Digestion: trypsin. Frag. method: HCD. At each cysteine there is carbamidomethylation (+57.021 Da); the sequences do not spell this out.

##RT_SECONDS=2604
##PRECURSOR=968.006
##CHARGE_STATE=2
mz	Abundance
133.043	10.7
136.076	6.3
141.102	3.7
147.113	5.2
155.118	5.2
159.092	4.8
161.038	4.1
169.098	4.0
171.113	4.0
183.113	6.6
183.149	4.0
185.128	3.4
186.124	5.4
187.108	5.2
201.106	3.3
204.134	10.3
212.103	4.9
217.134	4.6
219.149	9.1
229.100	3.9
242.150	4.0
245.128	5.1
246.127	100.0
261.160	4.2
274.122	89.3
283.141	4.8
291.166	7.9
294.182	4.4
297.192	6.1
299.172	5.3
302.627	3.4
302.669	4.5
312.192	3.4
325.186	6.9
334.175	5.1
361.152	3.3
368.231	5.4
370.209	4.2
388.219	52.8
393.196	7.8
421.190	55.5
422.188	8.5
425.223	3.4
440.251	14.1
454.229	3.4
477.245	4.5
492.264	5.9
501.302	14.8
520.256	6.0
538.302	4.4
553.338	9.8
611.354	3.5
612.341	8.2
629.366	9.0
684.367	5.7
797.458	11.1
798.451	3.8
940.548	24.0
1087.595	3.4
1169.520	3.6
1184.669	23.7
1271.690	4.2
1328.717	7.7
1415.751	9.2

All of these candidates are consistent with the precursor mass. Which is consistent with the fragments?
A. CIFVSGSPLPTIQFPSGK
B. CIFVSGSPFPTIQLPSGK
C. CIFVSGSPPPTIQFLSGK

B (CIFVSGSPFPTIQLPSGK).

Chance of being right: 99%
Matched peaks:
133.043 → a1
147.113 → y1
186.124 → y2-18
187.108 → y2-17
204.134 → y2
217.134 → int(PF-28)
242.150 → int(IQ)
245.128 → int(PF)
246.127 → a2
261.160 → int(IF)
274.122 → b2
291.166 → y3
294.182 → int(PTI-18)
312.192 → int(PTI)
334.175 → int(FVS)
370.209 → y4-18
388.219 → y4
393.196 → a3
421.190 → b3
440.251 → int(PTIQ)
492.264 → a4
501.302 → y5
520.256 → b4
553.338 → int(PTIQL)
611.354 → y6-18
612.341 → y6-17
629.366 → y6
684.367 → int(PFPTIQ)
940.548 → y9
1184.669 → y11
1271.690 → y12
1328.717 → y13
1415.751 → y14